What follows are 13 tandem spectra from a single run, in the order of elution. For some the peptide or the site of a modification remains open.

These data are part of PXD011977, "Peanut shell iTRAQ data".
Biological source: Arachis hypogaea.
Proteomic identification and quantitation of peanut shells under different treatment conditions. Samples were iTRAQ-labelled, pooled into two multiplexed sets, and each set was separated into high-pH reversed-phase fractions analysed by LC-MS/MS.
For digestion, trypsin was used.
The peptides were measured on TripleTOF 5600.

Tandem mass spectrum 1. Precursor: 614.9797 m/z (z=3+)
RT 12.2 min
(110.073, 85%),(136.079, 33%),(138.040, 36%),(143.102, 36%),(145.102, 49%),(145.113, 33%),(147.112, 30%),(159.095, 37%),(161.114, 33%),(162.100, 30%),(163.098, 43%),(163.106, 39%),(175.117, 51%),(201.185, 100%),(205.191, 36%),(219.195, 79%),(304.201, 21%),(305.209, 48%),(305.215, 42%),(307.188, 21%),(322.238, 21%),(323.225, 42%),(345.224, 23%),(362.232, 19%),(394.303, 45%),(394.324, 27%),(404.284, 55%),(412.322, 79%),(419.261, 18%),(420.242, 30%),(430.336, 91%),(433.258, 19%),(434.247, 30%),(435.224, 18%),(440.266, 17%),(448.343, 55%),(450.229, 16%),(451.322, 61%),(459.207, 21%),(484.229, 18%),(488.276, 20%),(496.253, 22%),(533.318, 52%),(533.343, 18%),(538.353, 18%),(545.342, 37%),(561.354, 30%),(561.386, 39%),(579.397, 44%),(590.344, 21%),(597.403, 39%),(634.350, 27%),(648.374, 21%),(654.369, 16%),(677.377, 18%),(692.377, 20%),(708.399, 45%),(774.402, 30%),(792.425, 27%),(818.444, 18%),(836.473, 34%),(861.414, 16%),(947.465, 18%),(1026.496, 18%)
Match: [+304.2054]-VEGSDSQQYTVAVR (98%)
Mods: an iTRAQ 8-plex tag on the N-terminus
Molecular formula: C71[13C]7H127N22[15N]O28
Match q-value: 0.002
Peaks accounted for: y1 at 175.117; y3 at 345.224; y5 at 545.342; y6 at 708.399; y7 at 836.473; b1 at 404.284; b2 at 533.318; b3 at 590.344; b4 at 677.377; y7-H2O at 818.444; b5-H2O at 774.402; b6-H2O at 861.414; intact tag at 305.215

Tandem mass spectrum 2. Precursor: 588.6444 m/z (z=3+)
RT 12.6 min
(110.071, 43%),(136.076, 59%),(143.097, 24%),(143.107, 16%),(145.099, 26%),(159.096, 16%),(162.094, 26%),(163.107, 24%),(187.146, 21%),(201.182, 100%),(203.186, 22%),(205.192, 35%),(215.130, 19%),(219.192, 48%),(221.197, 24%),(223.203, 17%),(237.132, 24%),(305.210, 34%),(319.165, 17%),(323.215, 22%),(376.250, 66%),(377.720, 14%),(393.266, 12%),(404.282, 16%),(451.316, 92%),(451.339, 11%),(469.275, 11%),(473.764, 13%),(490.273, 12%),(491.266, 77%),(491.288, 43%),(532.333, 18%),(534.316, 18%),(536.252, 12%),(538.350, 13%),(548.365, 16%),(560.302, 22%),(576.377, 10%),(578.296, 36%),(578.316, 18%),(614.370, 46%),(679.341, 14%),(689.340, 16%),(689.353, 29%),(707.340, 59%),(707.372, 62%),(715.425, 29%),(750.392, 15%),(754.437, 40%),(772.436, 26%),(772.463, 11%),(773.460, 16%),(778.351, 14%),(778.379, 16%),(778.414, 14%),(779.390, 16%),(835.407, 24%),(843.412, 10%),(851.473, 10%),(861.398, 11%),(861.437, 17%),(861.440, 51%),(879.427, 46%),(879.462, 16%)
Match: no peptide assigned

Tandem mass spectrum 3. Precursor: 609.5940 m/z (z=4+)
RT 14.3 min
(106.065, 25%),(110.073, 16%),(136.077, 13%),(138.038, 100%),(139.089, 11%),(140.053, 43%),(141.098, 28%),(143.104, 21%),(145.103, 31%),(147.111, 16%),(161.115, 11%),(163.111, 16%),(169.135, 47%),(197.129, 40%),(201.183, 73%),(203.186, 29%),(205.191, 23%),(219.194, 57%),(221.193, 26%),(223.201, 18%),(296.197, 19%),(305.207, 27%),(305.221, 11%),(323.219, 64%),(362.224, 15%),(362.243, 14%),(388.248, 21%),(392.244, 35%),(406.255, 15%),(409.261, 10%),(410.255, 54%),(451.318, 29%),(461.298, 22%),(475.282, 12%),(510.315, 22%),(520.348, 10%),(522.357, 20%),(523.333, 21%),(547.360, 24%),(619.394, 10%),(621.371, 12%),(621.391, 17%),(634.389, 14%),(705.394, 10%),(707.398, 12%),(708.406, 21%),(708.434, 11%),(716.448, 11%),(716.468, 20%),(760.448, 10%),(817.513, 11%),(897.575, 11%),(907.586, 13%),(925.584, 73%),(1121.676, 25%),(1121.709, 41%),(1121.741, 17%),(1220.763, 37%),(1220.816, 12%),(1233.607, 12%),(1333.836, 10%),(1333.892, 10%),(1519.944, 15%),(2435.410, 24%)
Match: [+304.2054]-STK[+304.2054]TNTSTPVSSGGAK[+304.2054] (90%)
Mods: an iTRAQ 8-plex tag on the N-terminus, an iTRAQ 8-plex tag on K3 and an iTRAQ 8-plex tag on K16
Molecular formula: C82[13C]21H179N28[15N]3O35
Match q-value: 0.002
Peaks accounted for: y1 at 451.318; y2 at 522.357; y5^2 at 362.224; y12^2 at 705.394; b1 at 392.244; b3 at 925.584; b6^2 at 621.371; b2-H2O at 475.282; b3-H2O at 907.586; precursor at 2435.410

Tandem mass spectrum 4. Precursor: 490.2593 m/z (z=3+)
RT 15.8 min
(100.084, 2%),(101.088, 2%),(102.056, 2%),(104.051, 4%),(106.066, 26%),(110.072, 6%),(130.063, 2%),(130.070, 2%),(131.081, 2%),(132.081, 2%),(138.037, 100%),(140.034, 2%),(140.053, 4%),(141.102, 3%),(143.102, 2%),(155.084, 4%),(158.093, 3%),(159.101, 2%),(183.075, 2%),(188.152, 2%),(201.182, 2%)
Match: no peptide assigned

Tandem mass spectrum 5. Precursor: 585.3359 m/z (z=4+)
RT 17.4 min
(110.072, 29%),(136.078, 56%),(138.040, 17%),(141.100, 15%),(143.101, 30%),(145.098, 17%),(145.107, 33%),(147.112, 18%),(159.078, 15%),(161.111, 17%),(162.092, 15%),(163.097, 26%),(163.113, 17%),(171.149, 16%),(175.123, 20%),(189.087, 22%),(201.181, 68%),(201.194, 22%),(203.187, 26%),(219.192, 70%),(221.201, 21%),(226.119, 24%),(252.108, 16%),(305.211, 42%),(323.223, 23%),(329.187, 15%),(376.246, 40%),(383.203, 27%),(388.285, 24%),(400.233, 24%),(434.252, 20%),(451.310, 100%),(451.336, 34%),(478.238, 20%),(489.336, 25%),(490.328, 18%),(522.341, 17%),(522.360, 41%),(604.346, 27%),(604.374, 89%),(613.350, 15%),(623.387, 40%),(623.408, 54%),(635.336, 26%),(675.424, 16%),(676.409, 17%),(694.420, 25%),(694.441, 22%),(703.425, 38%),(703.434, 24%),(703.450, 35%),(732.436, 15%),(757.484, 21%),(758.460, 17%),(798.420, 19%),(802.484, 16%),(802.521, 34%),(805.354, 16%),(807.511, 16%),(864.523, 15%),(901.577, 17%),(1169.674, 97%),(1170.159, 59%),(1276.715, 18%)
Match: [+304.2054]-AIERPELYVMK[+304.2054]PQR (45%)
Peaks accounted for: y3 at 400.233; y7^2 at 613.350; b1 at 376.246; b2 at 489.336; b8 at 1276.715; y3-NH3 at 383.203; precursor^2 at 1169.674; imm(Y) at 136.078; intact tag at 305.211

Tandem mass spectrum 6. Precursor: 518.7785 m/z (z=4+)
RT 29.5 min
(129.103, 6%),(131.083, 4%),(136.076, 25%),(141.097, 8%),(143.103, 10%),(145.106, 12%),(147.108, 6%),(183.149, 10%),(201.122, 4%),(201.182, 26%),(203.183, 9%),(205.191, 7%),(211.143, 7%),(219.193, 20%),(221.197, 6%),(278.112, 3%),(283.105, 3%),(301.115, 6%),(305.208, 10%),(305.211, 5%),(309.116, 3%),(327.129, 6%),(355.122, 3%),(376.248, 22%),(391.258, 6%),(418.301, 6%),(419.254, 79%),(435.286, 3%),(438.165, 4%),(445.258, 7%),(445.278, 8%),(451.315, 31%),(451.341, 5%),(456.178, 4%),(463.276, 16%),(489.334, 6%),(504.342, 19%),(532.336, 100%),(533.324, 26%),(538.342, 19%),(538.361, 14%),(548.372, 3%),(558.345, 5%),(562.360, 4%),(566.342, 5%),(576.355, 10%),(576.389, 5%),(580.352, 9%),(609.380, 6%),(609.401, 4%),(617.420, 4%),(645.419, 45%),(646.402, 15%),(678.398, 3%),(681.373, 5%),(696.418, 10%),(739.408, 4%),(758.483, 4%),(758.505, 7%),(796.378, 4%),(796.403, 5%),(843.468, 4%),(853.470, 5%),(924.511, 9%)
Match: unknown

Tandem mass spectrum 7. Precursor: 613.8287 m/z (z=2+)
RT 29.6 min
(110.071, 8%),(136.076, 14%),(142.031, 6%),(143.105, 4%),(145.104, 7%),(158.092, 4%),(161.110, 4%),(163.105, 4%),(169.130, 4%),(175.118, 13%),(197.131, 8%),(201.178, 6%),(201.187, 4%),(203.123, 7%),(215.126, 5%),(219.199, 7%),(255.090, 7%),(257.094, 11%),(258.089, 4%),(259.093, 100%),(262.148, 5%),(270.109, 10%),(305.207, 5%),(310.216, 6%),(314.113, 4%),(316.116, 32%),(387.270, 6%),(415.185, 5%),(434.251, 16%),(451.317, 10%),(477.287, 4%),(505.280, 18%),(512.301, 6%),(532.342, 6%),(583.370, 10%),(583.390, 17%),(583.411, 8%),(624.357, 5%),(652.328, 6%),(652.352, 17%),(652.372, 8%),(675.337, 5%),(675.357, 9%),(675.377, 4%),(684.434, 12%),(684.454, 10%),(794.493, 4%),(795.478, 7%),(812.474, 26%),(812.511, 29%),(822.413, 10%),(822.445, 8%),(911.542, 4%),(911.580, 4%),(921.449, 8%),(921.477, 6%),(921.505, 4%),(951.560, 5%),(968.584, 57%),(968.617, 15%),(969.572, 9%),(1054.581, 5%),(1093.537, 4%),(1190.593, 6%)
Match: unknown

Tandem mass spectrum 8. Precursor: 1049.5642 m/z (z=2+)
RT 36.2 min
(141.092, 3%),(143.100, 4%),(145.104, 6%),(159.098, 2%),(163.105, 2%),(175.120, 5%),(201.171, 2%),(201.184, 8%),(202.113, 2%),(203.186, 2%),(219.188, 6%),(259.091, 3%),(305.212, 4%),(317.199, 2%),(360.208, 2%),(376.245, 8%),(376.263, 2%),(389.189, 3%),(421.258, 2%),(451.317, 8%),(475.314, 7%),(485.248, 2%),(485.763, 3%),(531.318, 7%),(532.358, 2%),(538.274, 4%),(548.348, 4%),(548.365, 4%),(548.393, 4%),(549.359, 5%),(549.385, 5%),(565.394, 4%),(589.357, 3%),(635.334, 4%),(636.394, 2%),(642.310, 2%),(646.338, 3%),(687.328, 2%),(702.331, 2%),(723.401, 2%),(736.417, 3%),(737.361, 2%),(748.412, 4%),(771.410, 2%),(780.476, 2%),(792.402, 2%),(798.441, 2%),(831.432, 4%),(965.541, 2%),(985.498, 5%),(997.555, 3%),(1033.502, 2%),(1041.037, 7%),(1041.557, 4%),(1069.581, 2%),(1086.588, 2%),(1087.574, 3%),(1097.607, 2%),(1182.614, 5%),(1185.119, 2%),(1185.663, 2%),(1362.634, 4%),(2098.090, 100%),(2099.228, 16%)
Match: [+304.2054]-AVNFFETPLNQTDAAR (60%)
Peaks accounted for: y1 at 175.120; y3 at 317.199; y9 at 985.498; y12 at 1362.634; b1 at 376.245; b2 at 475.314; b3 at 589.357; b4 at 736.417; precursor-NH3^2 at 1041.037; intact tag at 305.212

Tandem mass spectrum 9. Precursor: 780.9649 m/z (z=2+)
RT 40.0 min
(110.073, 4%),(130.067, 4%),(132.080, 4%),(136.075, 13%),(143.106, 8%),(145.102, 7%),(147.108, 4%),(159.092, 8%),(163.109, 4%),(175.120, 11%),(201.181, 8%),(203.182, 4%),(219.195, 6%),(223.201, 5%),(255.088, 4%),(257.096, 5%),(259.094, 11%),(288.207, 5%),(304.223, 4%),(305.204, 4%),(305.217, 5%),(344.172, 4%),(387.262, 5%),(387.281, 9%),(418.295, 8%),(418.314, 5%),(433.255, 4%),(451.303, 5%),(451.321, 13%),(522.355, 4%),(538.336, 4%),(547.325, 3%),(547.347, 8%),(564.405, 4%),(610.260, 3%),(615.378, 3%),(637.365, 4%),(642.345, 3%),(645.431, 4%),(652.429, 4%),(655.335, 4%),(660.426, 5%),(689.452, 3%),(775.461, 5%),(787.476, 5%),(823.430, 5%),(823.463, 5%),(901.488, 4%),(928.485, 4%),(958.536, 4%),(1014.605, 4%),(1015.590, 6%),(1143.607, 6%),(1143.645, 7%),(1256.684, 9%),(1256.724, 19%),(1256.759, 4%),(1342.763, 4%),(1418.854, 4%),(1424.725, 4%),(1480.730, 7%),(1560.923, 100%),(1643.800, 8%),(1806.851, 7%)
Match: [+304.2054]-IEINTALDVLR (90%)
Mods: an iTRAQ 8-plex tag on the N-terminus
Molecular formula: C62[13C]7H121N18[15N]O21
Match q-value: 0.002
Peaks accounted for: y1 at 175.120; y2 at 288.207; y3 at 387.281; y5 at 615.378; y7 at 787.476; y9 at 1014.605; y10 at 1143.645; b1 at 418.295; b2 at 547.347; b3 at 660.426; b9-NH3 at 1256.684; intact tag at 305.217

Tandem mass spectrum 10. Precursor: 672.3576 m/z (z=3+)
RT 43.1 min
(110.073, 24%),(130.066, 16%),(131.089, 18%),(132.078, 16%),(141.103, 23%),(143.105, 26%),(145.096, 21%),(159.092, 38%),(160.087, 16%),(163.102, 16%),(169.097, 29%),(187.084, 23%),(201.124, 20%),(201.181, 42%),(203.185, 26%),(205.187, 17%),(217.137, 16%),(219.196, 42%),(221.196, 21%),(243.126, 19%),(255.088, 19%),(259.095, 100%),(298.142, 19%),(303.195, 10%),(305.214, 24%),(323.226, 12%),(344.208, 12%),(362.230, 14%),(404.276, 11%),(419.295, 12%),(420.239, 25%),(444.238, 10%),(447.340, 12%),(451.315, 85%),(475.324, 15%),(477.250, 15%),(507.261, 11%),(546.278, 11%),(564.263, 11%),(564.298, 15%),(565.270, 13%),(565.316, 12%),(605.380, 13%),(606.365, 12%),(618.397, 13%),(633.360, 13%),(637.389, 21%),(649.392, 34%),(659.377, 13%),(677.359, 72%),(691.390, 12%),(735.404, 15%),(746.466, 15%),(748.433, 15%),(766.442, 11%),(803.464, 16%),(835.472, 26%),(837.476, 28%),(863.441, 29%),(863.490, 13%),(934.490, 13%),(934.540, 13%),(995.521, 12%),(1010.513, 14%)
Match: [+304.2054]-DSGLWFAPAEWK[+304.2054] (98%)
Mods: an iTRAQ 8-plex tag on the N-terminus and an iTRAQ 8-plex tag on K12
Molecular formula: C82[13C]14H139N21[15N]2O24
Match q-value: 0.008
Peaks accounted for: y1 at 451.315; y2 at 637.389; y3 at 766.442; y4 at 837.476; y5 at 934.540; b1 at 420.239; b3 at 564.298; b5 at 863.441; b6 at 1010.513; y3-H2O at 748.433; b3-H2O at 546.278; b4-H2O at 659.377; imm(W) at 159.092; intact tag at 305.214

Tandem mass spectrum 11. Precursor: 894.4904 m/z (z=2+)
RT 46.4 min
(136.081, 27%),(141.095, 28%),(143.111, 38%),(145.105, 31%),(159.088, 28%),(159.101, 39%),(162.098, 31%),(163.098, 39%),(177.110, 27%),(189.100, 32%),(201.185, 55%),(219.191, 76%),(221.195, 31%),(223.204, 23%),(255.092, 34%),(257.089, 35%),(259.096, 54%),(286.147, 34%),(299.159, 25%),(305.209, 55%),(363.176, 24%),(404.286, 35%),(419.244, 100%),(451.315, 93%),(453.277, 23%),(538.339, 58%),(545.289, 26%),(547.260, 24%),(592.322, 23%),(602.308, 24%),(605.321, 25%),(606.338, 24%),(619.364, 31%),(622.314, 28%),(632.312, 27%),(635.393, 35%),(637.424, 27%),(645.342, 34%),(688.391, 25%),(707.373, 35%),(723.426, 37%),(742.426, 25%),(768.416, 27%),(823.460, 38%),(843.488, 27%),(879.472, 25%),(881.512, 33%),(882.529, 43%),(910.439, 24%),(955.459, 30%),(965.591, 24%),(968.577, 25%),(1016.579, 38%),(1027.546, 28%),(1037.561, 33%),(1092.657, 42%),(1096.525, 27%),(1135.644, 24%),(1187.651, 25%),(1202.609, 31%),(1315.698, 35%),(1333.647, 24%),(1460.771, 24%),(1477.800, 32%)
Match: not identified

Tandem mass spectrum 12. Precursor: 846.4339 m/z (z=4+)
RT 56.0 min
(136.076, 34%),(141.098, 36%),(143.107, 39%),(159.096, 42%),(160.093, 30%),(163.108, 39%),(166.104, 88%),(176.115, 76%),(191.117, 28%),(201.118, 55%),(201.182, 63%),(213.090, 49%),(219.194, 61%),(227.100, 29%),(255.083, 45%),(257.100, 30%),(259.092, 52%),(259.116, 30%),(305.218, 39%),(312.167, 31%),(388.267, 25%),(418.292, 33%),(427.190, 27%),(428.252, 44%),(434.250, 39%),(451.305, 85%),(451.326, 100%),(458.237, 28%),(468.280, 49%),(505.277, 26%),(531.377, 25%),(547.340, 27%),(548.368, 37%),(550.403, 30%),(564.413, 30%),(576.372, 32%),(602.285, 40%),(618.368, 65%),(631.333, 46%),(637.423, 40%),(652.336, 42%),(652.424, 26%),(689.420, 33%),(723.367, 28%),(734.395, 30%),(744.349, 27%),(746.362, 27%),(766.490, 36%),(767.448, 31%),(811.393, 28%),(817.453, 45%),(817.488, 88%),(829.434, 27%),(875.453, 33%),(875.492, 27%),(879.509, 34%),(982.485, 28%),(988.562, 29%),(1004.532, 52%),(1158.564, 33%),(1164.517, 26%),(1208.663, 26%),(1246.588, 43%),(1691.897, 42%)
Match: unassigned

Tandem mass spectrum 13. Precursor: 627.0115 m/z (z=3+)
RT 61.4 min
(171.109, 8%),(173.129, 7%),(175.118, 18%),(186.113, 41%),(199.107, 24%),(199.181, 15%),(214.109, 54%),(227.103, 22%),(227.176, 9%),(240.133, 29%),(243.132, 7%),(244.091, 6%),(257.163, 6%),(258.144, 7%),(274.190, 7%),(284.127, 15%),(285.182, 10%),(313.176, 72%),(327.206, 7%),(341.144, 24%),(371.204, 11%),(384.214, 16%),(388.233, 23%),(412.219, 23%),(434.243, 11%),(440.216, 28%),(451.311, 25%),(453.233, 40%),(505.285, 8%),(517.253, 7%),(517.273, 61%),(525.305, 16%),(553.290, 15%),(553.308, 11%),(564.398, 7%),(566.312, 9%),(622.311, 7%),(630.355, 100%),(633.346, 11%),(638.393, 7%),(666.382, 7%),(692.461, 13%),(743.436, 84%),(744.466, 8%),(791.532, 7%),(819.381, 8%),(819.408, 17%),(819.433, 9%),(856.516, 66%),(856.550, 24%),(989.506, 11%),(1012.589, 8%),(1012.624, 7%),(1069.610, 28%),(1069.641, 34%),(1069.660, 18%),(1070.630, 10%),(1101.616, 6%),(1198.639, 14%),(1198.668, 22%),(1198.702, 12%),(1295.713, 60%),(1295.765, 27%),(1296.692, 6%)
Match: unidentified